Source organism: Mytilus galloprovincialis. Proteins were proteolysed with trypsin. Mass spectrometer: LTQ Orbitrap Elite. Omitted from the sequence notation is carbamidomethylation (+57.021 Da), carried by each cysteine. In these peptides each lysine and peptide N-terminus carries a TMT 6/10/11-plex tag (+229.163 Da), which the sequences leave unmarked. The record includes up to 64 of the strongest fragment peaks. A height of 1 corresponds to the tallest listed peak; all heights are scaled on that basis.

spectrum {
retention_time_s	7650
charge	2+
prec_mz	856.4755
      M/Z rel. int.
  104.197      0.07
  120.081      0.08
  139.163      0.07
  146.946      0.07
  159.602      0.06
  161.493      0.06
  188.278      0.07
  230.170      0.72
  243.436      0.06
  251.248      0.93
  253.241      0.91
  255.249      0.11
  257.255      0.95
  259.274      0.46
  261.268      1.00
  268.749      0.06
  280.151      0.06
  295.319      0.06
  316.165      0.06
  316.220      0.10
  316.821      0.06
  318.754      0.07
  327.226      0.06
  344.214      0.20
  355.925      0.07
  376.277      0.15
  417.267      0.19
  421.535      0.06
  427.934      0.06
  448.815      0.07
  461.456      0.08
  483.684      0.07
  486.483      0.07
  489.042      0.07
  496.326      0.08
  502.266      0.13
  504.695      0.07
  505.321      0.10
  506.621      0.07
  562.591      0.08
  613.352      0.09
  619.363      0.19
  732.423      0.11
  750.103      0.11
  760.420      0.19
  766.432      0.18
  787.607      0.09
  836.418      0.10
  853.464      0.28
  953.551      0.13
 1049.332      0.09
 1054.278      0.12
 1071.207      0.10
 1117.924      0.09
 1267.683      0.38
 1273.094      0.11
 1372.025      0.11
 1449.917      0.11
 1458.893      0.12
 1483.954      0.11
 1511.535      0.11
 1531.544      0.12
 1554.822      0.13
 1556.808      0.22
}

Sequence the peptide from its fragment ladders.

The precursor at m/z 856.4755 with charge 2+ has a neutral mass of 1710.936 Da.

y ions in order from the C-terminus, measured from water plus a proton (19.018):
y1 376.277: +357.259 = K(+229.16)
y2 505.321: +129.044 = E
y3 619.363: +114.042 = N
y4 766.432: +147.069 = F
y5 853.464: +87.032 = S
y 1267.683: +414.219 = a gap, not read here
Going from the last y ion to the whole peptide (MH+): 444.26 = a gap, perhaps N + T, or Q + S, after taking off the terminal +229.16

b series | from N-terminus | start H+ (1.007):
b1 344.214: +343.207 = N with the terminal +229.16
b 613.352: +269.138 = a gap, not read here
b 760.420: +147.068 = F

The complement of y 1267.683 lies 101.05 from b 344.214: T
The complement of y 1267.683 lies 168.08 from b 613.352: a gap, perhaps A + P
The complement of y 853.464 lies 99.07 from b 760.420: V

Together the steps give NT[168.08]FVSFNEK, with each open stretch written as its mass.

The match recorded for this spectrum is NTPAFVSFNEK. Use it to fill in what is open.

PA weighs 168.090, for the gap of 168.08.
Its calculated mass is 1710.935 Da, and the precursor gives 1710.936.

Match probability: 0.99
Fragment assignments:
mz,ion
230.170,intact tag
1267.683,y9
853.464,y5
344.214,b1
760.420,b5
417.267,a2
619.363,y3
766.432,y4
376.277,y1
502.266,internal-PAFVS
732.423,a5
505.321,y2
316.220,a1
613.352,b4
120.081,imm. F
316.165,internal-PAF